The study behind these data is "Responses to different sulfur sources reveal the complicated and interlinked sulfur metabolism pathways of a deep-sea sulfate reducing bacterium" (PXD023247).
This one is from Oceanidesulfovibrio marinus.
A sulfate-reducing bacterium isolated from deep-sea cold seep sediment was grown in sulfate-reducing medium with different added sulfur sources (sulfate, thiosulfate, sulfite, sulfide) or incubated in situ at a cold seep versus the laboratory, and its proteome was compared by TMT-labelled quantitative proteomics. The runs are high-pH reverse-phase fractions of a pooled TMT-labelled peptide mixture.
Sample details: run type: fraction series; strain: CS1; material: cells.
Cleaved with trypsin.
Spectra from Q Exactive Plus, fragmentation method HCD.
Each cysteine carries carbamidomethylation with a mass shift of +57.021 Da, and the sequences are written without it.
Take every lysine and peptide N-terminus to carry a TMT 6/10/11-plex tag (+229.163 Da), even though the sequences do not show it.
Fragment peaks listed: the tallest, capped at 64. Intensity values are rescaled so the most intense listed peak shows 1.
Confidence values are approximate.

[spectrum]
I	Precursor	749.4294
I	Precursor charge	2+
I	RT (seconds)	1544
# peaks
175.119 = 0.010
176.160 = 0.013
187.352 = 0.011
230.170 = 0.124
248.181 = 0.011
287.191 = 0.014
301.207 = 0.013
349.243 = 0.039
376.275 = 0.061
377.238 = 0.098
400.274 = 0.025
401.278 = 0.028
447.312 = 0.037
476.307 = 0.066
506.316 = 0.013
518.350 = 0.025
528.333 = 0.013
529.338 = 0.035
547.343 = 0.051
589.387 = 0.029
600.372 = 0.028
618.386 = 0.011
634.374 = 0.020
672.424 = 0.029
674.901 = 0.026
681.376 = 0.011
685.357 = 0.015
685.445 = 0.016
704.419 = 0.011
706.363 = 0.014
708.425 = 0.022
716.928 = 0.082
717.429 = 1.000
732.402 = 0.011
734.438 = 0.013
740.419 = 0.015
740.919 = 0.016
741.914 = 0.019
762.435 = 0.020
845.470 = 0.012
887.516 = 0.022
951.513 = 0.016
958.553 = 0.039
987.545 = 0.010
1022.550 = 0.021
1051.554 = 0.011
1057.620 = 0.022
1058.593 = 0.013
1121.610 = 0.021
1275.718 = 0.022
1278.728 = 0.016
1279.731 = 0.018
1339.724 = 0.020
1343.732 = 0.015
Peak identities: 376.275 [y1]; 447.312 [y2]; 518.350 [y3]; 589.387 [y4]; 951.513 [y7]; 1022.550 [y8]; 1121.610 [y9]; 377.238 [b1]; 476.307 [b2]; 547.343 [b3]; 634.374 [b4]; 762.435 [b5]; 672.424 [y5-CH4SO]; 887.516 [y7-CH4SO]; 958.553 [y8-CH4SO]; 1057.620 [y9-CH4SO]; 529.338 [b3-H2O]; 845.470 [b6-CH4SO]; 987.545 [b8-CH4SO]; 349.243 [a1]; 734.438 [a5]; 717.429 [p-CH4SO^2+]; 740.419 [p-H2O^2+]; 740.919 [p-NH3^2+]; 230.170 [tag ion]
Peptide call: FVASQM[Oxidation]AAAK
Assignment confidence: 99%
Theoretical neutral mass: 1496.8427 Da; Explained intensity: 78%; Organism: Oceanidesulfovibrio marinus; Stretches of unproven order: none